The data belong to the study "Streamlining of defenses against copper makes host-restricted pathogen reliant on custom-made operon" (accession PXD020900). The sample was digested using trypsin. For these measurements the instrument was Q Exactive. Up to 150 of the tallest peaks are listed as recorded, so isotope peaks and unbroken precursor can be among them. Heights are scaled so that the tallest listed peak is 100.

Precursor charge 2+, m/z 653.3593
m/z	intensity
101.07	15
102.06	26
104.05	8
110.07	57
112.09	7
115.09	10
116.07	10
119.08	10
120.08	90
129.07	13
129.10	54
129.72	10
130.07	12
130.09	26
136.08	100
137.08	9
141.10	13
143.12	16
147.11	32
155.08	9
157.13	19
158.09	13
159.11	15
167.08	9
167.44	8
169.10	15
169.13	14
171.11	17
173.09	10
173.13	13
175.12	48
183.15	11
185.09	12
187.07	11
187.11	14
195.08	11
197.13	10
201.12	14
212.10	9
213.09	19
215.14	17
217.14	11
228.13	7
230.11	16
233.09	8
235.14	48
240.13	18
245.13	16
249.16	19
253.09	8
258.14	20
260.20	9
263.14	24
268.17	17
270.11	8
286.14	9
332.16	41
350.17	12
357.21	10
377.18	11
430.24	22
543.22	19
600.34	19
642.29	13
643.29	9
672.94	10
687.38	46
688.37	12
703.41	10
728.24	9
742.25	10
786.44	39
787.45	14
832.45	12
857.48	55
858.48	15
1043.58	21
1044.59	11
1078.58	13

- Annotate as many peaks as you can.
  175.12 y1 +R, 430.24 y4 +PSA, 600.34 y6 +GL, 687.38 y7 +S, 786.44 y8 +V, 857.48 y9 +A, 1043.58 y11 +SV, 263.14 b2 +VY, 350.17 b3 +S, 158.09 y1-NH3, 245.13 b2-H2O, 332.16 b3-H2O, 688.37 b7-H2O, 235.14 a2, 240.13 internal SVA-H2O, 258.14 internal SVA, 268.17 internal GLP, 357.21 internal SVAV, 112.09 Imm-R-NH3, 136.08 Imm-Y, 137.08 Imm-Y 13C, 787.45 y8 13C, 858.48 y9 13C, 1044.59 y11 13C

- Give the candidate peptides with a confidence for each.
  VYSVAVSGLPSAR (99%)

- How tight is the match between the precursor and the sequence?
  The expected m/z is 653.3617, making the error -3.7 ppm.